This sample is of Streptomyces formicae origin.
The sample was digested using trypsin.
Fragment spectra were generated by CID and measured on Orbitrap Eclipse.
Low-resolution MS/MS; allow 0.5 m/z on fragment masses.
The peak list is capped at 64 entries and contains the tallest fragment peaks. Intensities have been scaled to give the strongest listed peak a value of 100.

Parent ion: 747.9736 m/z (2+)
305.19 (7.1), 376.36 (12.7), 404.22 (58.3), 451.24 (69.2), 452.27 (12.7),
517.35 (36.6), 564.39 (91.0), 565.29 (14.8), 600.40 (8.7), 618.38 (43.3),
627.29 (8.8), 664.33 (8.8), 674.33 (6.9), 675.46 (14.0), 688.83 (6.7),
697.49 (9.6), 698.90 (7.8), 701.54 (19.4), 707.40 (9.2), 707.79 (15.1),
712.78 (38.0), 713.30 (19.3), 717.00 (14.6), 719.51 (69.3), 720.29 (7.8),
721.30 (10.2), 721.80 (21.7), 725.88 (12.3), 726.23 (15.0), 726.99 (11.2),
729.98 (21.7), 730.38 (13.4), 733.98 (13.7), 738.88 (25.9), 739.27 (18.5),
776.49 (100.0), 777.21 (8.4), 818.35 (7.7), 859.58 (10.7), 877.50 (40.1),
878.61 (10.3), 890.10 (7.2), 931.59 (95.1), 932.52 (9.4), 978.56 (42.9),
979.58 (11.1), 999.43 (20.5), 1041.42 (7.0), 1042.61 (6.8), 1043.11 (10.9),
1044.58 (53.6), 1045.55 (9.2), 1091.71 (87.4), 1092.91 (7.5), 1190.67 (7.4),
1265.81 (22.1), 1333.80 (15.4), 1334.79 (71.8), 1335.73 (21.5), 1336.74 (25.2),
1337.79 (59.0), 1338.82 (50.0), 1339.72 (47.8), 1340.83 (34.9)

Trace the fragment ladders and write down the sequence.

A neutral mass of 1493.933 Da follows from the precursor at m/z 747.9736 with charge 2+.

Reading from the C-terminal end, the y series starts at water plus a proton (19.018):
y1 451.24: +432.22 = K(+304.21)
y2 564.39: +113.15 = L/I
y4 776.49: +212.10 = a gap (could be D + P, or L/I + V, in either order)
y5 877.50: +101.01 = T
y6 978.56: +101.06 = T
y7 1091.71: +113.15 = L/I
Difference between MH+ and the last y ion: 403.23 = V with the terminal +304.21

Starting from a proton (1.007), the b series reads from the N-terminus:
b1 404.22: +403.21 = V with the terminal +304.21
b2 517.35: +113.13 = L/I
b3 618.38: +101.03 = T
b4 719.51: +101.13 = T
b6 931.59: +212.08 = a gap (could be D + P, or L/I + V, in either order)
b7 1044.58: +112.99 = L/I
Last b ion to MH+ minus water: 432.35 = K(+304.21)

Reading, N- to C-terminus: (+304.21)-VLTT{212.08}LK(+304.21) (unresolved stretches are given as masses). Each L may be isoleucine.

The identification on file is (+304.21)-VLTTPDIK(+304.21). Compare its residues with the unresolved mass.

Gap 212.08 -> PD (212.080)
The peptide's calculated mass is 1493.931 Da.

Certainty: very strong, 99%
Peaks accounted for:
376.36,a(1)
404.22,b(1)
451.24,y(1)
452.27,y(1) isotope
517.35,b(2)
564.39,y(2)
565.29,y(2) isotope
600.40,b(3)-H2O
618.38,b(3)
719.51,b(4)
738.88,precursor-H2O²⁺
776.49,y(4)
859.58,y(5)-H2O
877.50,y(5)
878.61,y(5) isotope
931.59,b(6)
932.52,b(6) isotope
978.56,y(6)
979.58,y(6) isotope
1044.58,b(7)
1045.55,b(7) isotope
1091.71,y(7)
1092.91,y(7) isotope